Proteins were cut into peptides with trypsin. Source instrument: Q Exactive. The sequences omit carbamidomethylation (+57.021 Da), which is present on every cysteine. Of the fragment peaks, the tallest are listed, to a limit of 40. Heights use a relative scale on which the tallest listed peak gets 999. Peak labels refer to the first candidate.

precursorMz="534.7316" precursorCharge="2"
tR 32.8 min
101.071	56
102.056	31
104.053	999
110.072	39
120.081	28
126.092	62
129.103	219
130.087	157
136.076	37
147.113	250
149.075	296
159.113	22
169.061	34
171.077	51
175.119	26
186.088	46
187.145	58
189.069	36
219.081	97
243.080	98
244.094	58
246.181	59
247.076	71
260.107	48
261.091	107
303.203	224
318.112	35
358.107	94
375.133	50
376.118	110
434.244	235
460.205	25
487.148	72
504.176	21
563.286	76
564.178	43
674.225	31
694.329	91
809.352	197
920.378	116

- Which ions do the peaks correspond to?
  147.113  y1+
246.181  y2+
303.203  y3+
434.244  y4+
563.286  y5+
694.329  y6+
809.352  y7+
260.107  b2+
375.133  b3+
129.103  y1-H2O+
130.087  y1-NH3+
920.378  y8-NH3+
460.205  y8-H2O++
243.080  b2-NH3+
358.107  b3-NH3+
189.069  int(MG)
219.081  int(DM-CO)
244.094  int(QD)
247.076  int(DM)
261.091  int(ME)
318.112  int(EMG)
376.118  int(DME)
504.176  int(QDME)
101.071  imm. Q
102.056  imm. E
104.053  imm. M

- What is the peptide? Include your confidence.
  {"MQDMEMGVK": 0.99}